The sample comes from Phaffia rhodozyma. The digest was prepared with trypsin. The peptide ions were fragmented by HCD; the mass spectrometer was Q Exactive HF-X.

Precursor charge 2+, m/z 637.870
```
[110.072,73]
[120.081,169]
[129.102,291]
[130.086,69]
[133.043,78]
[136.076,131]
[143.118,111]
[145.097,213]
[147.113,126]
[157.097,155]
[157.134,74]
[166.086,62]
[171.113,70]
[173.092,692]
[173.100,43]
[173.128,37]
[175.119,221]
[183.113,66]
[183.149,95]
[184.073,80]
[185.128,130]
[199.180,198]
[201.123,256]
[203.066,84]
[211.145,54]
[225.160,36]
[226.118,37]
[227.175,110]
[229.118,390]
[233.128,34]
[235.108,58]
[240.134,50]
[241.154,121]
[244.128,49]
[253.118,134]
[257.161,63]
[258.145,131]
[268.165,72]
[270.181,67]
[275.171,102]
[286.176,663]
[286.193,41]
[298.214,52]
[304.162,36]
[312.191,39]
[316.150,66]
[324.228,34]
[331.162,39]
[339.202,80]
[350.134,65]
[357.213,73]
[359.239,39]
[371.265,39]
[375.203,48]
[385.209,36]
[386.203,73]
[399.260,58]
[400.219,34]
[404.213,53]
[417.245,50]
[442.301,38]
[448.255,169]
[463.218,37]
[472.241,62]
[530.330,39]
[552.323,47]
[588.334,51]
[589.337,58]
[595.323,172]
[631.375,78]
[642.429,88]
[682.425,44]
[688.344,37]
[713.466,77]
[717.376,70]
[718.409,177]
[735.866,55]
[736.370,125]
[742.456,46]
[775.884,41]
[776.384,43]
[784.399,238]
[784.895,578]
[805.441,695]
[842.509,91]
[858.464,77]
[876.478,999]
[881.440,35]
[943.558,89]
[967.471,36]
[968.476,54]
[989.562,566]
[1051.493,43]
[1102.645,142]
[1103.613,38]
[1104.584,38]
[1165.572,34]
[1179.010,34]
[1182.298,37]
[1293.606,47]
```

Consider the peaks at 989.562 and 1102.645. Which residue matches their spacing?
The peaks are 113.083 apart, matching leucine or isoleucine (L/I) with residue mass 113.084.

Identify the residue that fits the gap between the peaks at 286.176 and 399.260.
Observed difference: 113.084. Matching residue: leucine or isoleucine (L/I). Residue mass: 113.084.

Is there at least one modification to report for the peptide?
No reportable modification.

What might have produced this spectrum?
TALLASSTLLER
Conf.: high

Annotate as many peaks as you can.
{"y8": 876.478, "y7": 805.441, "b2": 173.092, "b3": 286.176, "y9": 989.562, "y1": 175.119, "a2": 145.097, "y6": 718.409, "y10": 1102.645, "y5": 631.375, "y8-H2O": 858.464, "b3-H2O": 268.165, "b4": 399.260, "internal-ALL": 298.214, "y3": 417.245, "a4": 371.265, "y4": 530.330, "y2": 304.162, "y3-NH3": 400.219}

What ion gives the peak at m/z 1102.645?
The identity of the m/z 1102.645 peak is y10: the last 10 residues (LLASSTLLER), charge 1+.

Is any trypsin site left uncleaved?
Count: 0.